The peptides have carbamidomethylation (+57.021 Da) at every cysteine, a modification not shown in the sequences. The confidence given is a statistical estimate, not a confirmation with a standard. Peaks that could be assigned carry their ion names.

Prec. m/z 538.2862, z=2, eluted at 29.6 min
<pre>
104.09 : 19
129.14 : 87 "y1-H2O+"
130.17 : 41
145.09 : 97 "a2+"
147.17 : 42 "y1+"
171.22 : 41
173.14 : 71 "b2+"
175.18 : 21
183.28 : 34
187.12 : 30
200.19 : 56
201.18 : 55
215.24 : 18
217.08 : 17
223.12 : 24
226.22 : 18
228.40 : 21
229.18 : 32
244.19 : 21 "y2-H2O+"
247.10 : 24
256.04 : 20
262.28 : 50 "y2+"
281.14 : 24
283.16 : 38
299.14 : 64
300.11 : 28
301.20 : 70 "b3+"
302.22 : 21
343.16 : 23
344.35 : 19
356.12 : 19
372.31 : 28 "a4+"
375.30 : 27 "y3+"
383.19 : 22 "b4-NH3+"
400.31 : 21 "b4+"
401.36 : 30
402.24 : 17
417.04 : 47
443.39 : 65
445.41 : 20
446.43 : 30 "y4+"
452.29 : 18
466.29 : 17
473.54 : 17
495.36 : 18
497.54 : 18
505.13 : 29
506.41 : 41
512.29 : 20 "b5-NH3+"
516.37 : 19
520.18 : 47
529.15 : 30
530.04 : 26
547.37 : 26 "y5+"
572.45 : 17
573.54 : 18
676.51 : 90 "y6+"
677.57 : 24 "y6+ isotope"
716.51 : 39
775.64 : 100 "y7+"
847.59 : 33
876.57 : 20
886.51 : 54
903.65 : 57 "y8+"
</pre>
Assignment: TAQVETAIDK
Estimated probability: 0.99
Formula: C45H78N12O18; Calculated mass: 1074.5557 Da; Precursor error: +2.0 ppm; Backbone bonds with an ion: 8 of 9; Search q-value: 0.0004; Taxon: Deinococcus radiodurans; Order not shown by the fragments: T1-A2

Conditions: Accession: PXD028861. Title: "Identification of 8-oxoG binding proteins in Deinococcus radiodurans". Organism(s): Deinococcus radiodurans R1 = ATCC 13939 = DSM 20539. The proteins were cleaved with trypsin. Fragmentation was carried out by HCD. Fragment masses are of low resolution, good to about 0.5 m/z.